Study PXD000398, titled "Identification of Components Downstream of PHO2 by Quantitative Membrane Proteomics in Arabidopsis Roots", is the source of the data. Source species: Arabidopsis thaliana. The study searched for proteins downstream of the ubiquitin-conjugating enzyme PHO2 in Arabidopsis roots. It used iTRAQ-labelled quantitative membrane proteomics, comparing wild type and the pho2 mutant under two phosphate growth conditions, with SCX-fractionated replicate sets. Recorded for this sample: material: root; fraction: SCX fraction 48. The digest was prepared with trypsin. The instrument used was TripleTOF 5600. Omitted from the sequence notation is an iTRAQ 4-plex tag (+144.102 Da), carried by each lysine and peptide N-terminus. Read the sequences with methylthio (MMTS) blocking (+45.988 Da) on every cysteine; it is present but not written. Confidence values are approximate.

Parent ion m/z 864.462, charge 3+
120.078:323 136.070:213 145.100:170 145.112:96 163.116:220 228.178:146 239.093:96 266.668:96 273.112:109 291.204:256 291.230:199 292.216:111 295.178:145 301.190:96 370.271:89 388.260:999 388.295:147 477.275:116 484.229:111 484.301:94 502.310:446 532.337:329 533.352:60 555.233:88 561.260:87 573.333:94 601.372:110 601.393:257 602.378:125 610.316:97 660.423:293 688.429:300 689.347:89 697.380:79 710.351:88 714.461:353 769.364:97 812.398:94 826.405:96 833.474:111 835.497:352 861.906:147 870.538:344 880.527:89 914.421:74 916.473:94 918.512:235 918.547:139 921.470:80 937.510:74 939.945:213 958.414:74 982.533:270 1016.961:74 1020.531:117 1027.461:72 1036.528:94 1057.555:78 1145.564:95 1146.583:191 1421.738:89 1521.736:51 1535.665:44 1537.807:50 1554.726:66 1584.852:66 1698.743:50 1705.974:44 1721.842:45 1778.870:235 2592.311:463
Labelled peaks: 388.260 y2; 502.310 y3; 601.372 y4; 301.190 y4(2+); 714.461 y5; 870.538 y7; 532.337 b2; 266.668 b2(2+); 295.178 b3(2+); 688.429 b4; 835.497 b5; 982.533 b6; 1721.842 b12; 484.301 y3-H2O; 1036.528 b16-H2O(2+); 660.423 a4; 120.078 Imm-F
Proposed peptide: KDGVFM[+15.9949]YFEDNAGVIVNPK (almost certain, 99%)
Formula: C110[13C]9H183N26[15N]3O33S
Calculated mass: 2590.3467 Da
Intensity explained: 42%
Bonds covered: 10 of 18
Measured neutral mass: 2590.364 Da
Residues the ladder does not order: K1-D2, Y7-A12, G13-V14, P18-K19